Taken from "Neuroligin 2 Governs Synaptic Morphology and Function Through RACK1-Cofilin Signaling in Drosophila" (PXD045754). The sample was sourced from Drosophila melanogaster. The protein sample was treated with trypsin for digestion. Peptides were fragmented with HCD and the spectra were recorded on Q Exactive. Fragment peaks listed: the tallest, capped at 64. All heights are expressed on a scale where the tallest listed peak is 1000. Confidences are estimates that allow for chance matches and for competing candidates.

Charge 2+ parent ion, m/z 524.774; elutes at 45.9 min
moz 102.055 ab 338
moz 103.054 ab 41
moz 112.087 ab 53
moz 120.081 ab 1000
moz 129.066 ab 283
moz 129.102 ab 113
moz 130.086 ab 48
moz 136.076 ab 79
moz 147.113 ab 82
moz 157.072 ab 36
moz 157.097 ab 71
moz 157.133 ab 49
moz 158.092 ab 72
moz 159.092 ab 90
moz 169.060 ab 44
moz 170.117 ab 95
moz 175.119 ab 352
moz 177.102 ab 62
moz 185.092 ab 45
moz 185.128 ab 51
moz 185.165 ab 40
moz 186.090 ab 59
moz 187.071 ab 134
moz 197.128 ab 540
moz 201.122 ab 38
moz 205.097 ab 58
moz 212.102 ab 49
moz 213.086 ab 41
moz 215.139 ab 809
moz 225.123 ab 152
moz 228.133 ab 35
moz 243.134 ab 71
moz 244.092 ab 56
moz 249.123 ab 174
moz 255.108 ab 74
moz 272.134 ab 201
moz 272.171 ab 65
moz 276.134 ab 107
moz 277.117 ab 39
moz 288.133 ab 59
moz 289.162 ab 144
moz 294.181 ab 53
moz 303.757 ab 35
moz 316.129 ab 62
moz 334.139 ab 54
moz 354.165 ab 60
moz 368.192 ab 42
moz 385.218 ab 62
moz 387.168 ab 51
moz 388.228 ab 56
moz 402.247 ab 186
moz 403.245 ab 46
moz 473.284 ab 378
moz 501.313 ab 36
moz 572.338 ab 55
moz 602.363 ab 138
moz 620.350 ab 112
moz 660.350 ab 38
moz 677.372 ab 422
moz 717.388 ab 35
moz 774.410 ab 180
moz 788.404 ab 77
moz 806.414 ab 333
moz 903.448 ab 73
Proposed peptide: EIEGFALNR
Assignment confidence: 99%
Mods: none; Elemental formula: C46H73N13O15; Theoretical neutral mass: 1047.5349 Da; Backbone bonds with an ion: 7 of 8; Species: Drosophila melanogaster; Measured neutral mass: 1047.533 Da
Annotation:
102.06 a1
112.09 immonium R-NH3
120.08 immonium F
157.13 int(AL-CO)
158.09 y1-NH3
169.06 int(EG-H2O)
175.12 y1
177.10 int(GF-CO)
185.13 int(AL)
187.07 int(EG)
205.10 int(GF)
215.14 a2
225.12 b2-H2O
228.13 int(LN)
243.13 b2
272.13 y2-NH3
276.13 int(GFA)
289.16 y2
354.17 b3-H2O
385.22 y3-NH3
402.25 y3
473.28 y4
620.35 y5
660.35 y6-NH3
677.37 y6
788.40 y7-H2O
806.41 y7
Likely interfering peptide: FEGDTLVNR, charge 2, m/z 525.76; its peaks: b2 277.12, b3 334.14, y3 388.23, y4 501.31, y5 602.36, y6 717.39, y7 774.41, y8 903.45